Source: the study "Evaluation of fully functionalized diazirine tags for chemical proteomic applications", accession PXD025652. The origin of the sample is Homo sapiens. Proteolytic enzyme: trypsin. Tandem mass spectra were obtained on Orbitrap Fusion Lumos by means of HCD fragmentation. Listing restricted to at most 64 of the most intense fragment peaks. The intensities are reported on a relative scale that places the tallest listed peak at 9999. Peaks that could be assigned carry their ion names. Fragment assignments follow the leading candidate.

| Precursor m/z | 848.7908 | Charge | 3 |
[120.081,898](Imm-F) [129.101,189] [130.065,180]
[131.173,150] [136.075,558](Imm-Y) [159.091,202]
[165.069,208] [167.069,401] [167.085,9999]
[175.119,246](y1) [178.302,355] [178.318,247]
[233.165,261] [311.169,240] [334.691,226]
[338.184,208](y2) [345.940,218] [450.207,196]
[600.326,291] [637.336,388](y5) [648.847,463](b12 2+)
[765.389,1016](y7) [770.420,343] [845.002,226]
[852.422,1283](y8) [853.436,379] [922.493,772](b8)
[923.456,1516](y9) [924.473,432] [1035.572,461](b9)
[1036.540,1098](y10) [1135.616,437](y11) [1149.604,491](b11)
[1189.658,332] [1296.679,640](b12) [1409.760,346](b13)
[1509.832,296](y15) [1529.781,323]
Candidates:
#1 MYSRTVAIIGGFLVLASGAGELYR - firm
PTMs: none; Calculated monoisotopic mass: 2543.3570 Da; Share of listed intensity explained: 42%; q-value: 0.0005; Taxon: Homo sapiens